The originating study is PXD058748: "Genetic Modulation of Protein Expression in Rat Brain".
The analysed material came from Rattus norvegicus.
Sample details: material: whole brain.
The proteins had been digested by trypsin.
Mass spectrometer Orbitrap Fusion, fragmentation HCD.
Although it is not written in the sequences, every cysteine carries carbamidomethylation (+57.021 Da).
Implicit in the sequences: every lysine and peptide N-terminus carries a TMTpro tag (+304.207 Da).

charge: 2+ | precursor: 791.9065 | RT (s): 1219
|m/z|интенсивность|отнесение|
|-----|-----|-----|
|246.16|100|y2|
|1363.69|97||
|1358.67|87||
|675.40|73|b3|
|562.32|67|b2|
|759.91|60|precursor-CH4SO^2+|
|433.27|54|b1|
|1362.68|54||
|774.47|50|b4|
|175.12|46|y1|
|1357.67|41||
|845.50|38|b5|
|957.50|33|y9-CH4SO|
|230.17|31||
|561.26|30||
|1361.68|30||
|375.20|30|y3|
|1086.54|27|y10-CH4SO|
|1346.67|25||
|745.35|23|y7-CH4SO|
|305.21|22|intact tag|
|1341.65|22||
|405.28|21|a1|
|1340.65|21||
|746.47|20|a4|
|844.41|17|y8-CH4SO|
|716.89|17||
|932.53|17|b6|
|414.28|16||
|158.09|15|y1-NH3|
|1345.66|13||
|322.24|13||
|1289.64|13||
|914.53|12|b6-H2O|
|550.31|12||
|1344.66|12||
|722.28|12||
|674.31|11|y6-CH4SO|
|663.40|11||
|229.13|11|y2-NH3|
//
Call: QELVASM[+15.9949]EEAR, 99%
Mods: oxidation on M7
Elemental formula: C59[13C]7H112N16[15N]2O24S
Precursor error: -0.5 ppm
Matched intensity: 57%
Cleavages seen: 9 of 10
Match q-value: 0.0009
Precursor neutral mass: 1581.798 Da
Residues whose order the peaks leave open: M7-E8